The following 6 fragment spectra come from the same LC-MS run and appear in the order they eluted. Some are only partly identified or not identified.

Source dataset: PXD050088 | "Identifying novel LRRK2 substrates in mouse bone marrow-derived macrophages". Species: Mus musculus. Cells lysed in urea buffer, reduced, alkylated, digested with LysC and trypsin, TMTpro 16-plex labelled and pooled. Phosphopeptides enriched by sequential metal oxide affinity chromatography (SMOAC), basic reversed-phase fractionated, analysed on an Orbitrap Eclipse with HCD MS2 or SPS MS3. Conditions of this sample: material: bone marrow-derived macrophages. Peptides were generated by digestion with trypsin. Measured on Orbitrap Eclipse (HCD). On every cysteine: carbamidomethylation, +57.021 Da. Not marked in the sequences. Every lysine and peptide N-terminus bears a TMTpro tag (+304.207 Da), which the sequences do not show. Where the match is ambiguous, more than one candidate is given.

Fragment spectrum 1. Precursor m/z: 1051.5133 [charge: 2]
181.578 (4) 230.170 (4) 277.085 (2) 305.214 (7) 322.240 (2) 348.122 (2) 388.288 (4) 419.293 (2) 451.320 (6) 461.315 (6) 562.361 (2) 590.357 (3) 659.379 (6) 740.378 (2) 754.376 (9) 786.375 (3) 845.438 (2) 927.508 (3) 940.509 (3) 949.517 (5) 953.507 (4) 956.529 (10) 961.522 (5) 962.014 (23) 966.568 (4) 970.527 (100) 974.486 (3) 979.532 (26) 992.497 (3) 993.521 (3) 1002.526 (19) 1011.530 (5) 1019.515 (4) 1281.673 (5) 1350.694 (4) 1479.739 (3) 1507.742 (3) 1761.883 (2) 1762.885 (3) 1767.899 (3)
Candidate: RES[Phospho]GEEFRM[Oxidation]EK
Posterior probability: 0.99
Next best: none close
Marked peaks:
305.21	cleaved tag
451.32	y1+
461.32	b1+
562.36	a2+
590.36	b2+
659.38	b3-H3PO4+
845.44	b5-H3PO4+
966.57	y5-CH4SO+
974.49	b6-H3PO4+
1002.53	precursor-H3PO4++
1019.52	precursor-CH4SO++
1281.67	y8-CH4SO+

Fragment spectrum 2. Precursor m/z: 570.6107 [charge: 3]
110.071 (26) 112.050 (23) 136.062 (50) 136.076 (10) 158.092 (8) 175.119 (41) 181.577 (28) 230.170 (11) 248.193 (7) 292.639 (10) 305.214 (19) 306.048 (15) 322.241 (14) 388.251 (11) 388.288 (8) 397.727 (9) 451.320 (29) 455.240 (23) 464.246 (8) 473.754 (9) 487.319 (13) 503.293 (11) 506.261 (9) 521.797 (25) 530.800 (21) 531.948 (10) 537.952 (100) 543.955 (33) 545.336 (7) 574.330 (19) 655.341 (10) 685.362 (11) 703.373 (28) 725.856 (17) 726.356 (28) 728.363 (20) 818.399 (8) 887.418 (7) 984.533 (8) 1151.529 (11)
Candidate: RTYS[Phospho]DEASQLR
Posterior probability: 0.98
Next best: none close
Marked peaks:
136.08	Imm-Y
158.09	y1-NH3+
175.12	y1+
305.21	cleaved tag
397.73	b4-H3PO4++
455.24	b5-H3PO4++
503.29	y4+
537.95	precursor-H3PO4+++
545.34	b2-NH3+
574.33	y5+
685.36	y6-H2O+
703.37	y6+
818.40	y7+
887.42	y8-H3PO4+
1151.53	y10-H3PO4+

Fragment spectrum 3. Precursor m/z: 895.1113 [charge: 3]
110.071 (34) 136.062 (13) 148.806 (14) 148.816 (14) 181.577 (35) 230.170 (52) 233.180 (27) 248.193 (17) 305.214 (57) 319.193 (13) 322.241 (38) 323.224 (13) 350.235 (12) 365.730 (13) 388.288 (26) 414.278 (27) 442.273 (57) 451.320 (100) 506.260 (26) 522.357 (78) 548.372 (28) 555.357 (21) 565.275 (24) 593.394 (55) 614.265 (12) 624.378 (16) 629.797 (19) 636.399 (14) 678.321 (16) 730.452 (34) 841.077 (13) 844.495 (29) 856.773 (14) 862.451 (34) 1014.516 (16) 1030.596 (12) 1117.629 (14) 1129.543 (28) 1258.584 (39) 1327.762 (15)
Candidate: HLS[Phospho]STSDDEPLSSVNHAAK
Posterior probability: 0.40
Next best: HLSS[Phospho]TSDDEPLSSVNHAAK, probability 0.25; HLSSTS[Phospho]DDEPLSSVNHAAK, probability 0.15; HLSST[Phospho]SDDEPLSSVNHAAK, probability 0.15
The fragments leave the site open.
Marked peaks for the leading candidate:
110.07	Imm-H
305.21	cleaved tag
365.73	y4++
414.28	a1+
442.27	b1+
451.32	y1+
522.36	y2+
555.36	b2+
565.28	b8-H3PO4++
593.39	y3+
614.27	b8++
624.38	b3-H3PO4+
629.80	b9-H3PO4++
678.32	b10-H3PO4++
730.45	y4+
844.50	y5+
862.45	precursor-H3PO4+++
1014.52	b7-H3PO4+
1030.60	y7+
1117.63	y8+
1129.54	b8-H3PO4+
1258.58	b9-H3PO4+
1327.76	y10+

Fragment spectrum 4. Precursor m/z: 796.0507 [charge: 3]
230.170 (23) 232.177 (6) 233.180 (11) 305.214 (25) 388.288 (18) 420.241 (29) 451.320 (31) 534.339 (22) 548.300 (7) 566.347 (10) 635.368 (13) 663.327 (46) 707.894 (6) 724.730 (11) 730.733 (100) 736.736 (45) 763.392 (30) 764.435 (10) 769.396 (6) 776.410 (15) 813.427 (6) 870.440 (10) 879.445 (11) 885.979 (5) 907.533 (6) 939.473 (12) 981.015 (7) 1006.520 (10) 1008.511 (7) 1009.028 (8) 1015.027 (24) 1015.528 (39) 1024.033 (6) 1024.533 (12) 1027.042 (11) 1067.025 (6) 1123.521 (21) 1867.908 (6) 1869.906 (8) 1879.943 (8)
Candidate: DQDLYS[Phospho]DKS[Phospho]DK
Posterior probability: 0.99
Next best: none close
Marked peaks:
305.21	cleaved tag
420.24	b1+
451.32	y1+
534.34	y4-H3PO4++
548.30	b2+
566.35	y2+
635.37	y3-H3PO4+
663.33	b3+
763.39	precursor-H3PO4+++
776.41	b4+
813.43	y8-H3PO4++
939.47	b5+
1123.52	b7-H3PO4+

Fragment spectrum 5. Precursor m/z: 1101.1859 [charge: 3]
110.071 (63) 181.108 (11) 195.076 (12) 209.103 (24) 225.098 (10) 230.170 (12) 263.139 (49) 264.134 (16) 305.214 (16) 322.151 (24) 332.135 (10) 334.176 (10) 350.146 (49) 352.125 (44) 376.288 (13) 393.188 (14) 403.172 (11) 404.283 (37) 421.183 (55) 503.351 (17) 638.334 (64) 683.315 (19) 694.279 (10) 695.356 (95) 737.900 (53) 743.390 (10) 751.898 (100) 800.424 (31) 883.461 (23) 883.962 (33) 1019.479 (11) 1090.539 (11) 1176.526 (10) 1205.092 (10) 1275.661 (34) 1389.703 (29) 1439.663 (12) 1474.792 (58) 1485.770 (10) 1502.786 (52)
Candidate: VVGGRENGSDNLPPS[Phospho]PGSGDQTLPDHAPF
Posterior probability: 0.85
Next best: none close
Marked peaks:
110.07	Imm-H
181.11	int. HA-CO
209.10	int. HA
263.14	y2+
305.21	cleaved tag
334.18	y3+
350.15	int. PDH
376.29	a1+
404.28	b1+
421.18	int. PDHA
503.35	b2+
638.33	b10++
683.32	y6+
695.36	b11++
743.39	b12-NH3++
751.90	b12++
800.42	b13++
883.46	b15-H3PO4++
883.96	b15-H3PO4++ isotope
1275.66	b10+
1389.70	b11+
1474.79	a12+
1485.77	b12-NH3+
1502.79	b12+

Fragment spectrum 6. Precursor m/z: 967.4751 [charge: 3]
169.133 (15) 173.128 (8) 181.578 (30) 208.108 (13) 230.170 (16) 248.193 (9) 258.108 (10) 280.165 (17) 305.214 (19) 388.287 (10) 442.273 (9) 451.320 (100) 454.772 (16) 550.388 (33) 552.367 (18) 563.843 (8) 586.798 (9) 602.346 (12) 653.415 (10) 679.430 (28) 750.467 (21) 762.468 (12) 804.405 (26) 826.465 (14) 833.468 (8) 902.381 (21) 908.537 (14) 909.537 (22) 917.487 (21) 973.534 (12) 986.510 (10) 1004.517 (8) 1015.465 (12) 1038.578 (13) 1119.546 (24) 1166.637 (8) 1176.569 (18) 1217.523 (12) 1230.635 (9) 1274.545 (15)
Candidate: S[Phospho]LDSDLSDGPVTVQEFM[Oxidation]EVK
Posterior probability: 0.85
Next best: SLDS[Phospho]DLSDGPVTVQEFM[Oxidation]EVK, probability 0.10
The fragments leave the site open.
Marked peaks for the leading candidate:
258.11	int. QE
305.21	cleaved tag
451.32	y1+
550.39	y2+
602.35	b3-H3PO4+
679.43	y3+
762.47	y4-CH4SO+
804.41	b5-H3PO4+
826.47	y4+
902.38	b5+
909.54	y5-CH4SO+
917.49	b6-H3PO4+
973.53	y5+
1004.52	b7-H3PO4+
1015.47	b6+
1038.58	y6-CH4SO+
1119.55	b8-H3PO4+
1166.64	y7-CH4SO+
1176.57	b9-H3PO4+
1217.52	b8+
1230.64	y7+
1274.55	b9+